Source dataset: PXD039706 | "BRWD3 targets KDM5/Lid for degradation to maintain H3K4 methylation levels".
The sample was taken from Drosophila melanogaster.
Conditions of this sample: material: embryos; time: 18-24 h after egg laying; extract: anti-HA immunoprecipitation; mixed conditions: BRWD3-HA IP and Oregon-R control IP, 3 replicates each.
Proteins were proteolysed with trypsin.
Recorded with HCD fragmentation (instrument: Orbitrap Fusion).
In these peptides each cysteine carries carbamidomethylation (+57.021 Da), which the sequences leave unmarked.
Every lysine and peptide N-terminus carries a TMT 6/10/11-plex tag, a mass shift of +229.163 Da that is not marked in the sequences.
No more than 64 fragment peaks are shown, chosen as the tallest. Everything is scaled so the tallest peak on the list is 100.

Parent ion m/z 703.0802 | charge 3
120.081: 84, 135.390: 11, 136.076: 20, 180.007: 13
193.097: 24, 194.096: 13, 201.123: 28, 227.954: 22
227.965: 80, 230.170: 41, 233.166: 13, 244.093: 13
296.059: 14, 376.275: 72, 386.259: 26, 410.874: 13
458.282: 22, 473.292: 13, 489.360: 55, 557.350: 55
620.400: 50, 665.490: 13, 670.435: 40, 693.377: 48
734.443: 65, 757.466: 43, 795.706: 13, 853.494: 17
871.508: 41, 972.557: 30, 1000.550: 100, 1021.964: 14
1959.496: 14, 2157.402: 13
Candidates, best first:
  LDVLSNELFINMLK | 0.99
Mods: only the fixed ones
Precursor error: +1.1 ppm
Backbone bonds with an ion: 10 of 13
Protein match: Fructose-1,6-bisphosphatase isozyme 2 (Fbp, A0A0U1RVK6)
Location: 85-98
Protein's organism: Drosophila melanogaster
Stretches of unproven order: L1-D2, L8-I10
Ions assigned: [(120.081, "imm(F)"), (201.123, "LS internal"), (230.170, "cleaved tag"), (244.093, "NE internal"), (376.275, "y(1)"), (458.282, "b(2)"), (489.360, "y(2)"), (557.350, "b(3)"), (620.400, "y(3)"), (670.435, "b(4)"), (734.443, "y(4)"), (757.466, "b(5)"), (853.494, "b(6)-H2O"), (871.508, "b(6)"), (972.557, "a(7)"), (1000.550, "b(7)")]